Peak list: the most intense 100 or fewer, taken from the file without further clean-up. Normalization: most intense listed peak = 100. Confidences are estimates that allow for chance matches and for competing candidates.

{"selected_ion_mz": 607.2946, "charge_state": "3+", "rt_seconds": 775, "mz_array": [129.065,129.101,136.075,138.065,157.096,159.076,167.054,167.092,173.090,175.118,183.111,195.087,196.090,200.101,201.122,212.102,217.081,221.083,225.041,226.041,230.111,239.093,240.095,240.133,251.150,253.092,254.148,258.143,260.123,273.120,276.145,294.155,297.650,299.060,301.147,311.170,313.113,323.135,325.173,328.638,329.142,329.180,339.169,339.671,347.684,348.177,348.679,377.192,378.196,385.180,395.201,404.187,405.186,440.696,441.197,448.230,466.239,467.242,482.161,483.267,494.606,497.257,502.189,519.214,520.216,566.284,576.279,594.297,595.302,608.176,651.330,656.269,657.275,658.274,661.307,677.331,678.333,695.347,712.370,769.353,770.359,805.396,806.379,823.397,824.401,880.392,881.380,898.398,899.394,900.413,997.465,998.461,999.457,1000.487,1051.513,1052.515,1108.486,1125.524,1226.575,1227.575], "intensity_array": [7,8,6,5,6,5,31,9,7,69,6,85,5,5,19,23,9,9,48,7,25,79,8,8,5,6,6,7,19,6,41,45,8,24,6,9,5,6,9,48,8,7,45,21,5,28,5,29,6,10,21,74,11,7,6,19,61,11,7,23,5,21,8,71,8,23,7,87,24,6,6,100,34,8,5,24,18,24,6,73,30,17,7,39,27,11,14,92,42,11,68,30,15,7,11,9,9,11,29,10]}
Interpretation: HGVTAQTQVELHDNDR - very strong, 99%
Molecular formula: C74H118N26O28
Monoisotopic mass: 1818.8609 Da
Precursor error: +0.6 ppm
Cleavages seen: 13 of 15
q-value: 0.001
Measured neutral mass: 1818.862 Da
Order taken from the database: H1-G2, N14-D15
Fragment ions: GV-CO internal = 129.10, GV internal = 157.10, a2 = 167.09, TA internal = 173.09, y1 = 175.12, VT-H2O internal = 183.11, b2 = 195.09, b2 isotope = 196.09, AQ internal = 200.10, VT internal = 201.12, QT-H2O internal = 212.10, QT internal = 230.11, GVT-H2O internal = 240.13, LH internal = 251.15, HD internal = 253.09, GVT internal = 258.14, y2-NH3 = 273.12, b3-H2O = 276.15, b3 = 294.16, b6 2+ = 297.65, TAQ internal = 301.15, TQV-H2O internal = 311.17, y5 2+ = 328.64, y5 2+ isotope = 329.14, TQV internal = 329.18, b7-H2O 2+ = 339.17, b7-H2O 2+ isotope = 339.67, b7 2+ = 348.18, b7 2+ isotope = 348.68, b4-H2O = 377.19, b4-H2O isotope = 378.20, y6 2+ = 385.18, b4 = 395.20, y3 = 404.19, y3 isotope = 405.19, y7-H2O 2+ = 440.70, y7-H2O 2+ isotope = 441.20, b5-H2O = 448.23, b5 = 466.24, b5 isotope = 467.24, HDND internal = 482.16, y4-NH3 = 502.19, y4 = 519.21, y4 isotope = 520.22, b6-H2O = 576.28, b6 = 594.30, b6 isotope = 595.30, b12 2+ = 651.33, y5 = 656.27, y5 isotope = 657.28, y5 2nd isotope = 658.27, b7-H2O = 677.33, b7-H2O isotope = 678.33, b7 = 695.35, y6 = 769.35, y6 isotope = 770.36, b8-H2O = 805.40, b8-NH3 = 806.38, b8 = 823.40, b8 isotope = 824.40, y7-H2O = 880.39, y7-NH3 = 881.38, y7 = 898.40, y7 isotope = 899.39, y8 = 997.47, y8 isotope = 998.46, y8 2nd isotope = 999.46, b10 = 1051.51, b10 isotope = 1052.52, y9-NH3 = 1108.49, y9 = 1125.52, y10 = 1226.58, y10 isotope = 1227.58

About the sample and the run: Proteolysis was carried out with trypsin. Acquired with HCD fragmentation.